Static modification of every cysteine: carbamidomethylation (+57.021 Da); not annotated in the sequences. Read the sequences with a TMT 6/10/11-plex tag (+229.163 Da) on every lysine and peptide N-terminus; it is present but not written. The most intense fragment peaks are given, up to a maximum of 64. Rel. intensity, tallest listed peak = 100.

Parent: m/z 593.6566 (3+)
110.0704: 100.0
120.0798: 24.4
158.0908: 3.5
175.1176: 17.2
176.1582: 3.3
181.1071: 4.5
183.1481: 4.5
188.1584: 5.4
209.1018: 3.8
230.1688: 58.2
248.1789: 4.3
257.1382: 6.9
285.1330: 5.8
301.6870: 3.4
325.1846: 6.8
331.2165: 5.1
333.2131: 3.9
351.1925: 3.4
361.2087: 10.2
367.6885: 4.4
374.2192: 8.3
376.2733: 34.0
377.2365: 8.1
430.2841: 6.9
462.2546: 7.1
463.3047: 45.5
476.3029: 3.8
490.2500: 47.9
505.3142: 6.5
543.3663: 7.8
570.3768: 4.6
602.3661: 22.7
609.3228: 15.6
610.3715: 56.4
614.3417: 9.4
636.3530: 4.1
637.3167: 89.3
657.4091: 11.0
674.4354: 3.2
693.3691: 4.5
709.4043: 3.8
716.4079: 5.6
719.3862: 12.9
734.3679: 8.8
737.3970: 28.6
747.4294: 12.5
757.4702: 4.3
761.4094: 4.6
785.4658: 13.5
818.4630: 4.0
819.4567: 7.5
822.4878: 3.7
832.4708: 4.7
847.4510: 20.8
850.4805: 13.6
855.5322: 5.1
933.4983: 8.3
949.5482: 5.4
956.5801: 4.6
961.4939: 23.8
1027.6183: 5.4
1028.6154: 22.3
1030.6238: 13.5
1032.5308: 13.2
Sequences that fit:
1) MEFPLNAHFSK (0.99)
Calculated mass: 1777.9591 Da
Precursor mass error: -6.3 ppm
Peak assignments: 110.0704 [imm(H)] | 637.3167 [b3] | 230.1688 [tag ion] | 610.3715 [y3] | 490.2500 [b2] | 463.3047 [y2] | 376.2733 [y1] | 120.0798 [imm(F)] | 961.4939 [b6] | 847.4510 [b5] | 609.3228 [a3] | 1032.5308 [b7] | 747.4294 [y4] | 361.2087 [b1] | 734.3679 [b4] | 374.2192 [y4^2] | 933.4983 [a6] | 819.4567 [a5] | 462.2546 [a2] | 257.1382 [internal HF-CO] | 325.1846 [internal PLN] | 285.1330 [internal HF] | 181.1071 [internal AH-CO] | 636.3530 [y9-H2O^2] | 818.4630 [y5] | 333.2131 [a1] | 209.1018 [internal AH]

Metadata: Proteins were proteolysed with trypsin. Fragmentation: HCD.